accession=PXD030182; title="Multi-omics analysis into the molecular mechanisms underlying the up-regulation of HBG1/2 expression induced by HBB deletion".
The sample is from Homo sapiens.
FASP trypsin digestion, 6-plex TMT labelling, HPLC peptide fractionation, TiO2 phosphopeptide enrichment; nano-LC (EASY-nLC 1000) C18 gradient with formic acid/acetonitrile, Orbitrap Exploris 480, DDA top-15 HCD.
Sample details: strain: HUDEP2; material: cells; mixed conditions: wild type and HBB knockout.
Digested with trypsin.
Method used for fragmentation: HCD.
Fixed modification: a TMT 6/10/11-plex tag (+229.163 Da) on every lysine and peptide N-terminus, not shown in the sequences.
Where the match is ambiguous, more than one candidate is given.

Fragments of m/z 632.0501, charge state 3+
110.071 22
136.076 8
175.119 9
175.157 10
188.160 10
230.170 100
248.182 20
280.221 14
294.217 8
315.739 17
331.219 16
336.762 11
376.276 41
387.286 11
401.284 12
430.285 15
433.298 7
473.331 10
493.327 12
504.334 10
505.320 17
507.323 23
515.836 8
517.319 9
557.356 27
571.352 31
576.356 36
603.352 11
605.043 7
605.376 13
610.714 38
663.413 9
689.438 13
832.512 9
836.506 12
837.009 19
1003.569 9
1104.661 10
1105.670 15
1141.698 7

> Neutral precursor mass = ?
From (m/z − 1.00728) × 3 we get 1893.128 Da.

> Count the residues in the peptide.
Number of residues: 10.

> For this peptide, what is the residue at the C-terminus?
The residue is lysine (K).

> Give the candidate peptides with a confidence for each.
{"KLTM(+15.99)EQIAEK": 0.99}

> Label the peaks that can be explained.
y1 at 376.276, y2 at 505.320, y3 at 576.356, y4 at 689.438, b1++ at 294.217, b3++ at 401.284, b6++ at 603.352, b6-CH4SO at 1141.698, prec-CH4SO+++ at 610.714, whole tag at 230.170

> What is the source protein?
DNA-directed RNA polymerase II subunit RPB1 (POLR2A, P24928), residues 1225 to 1234.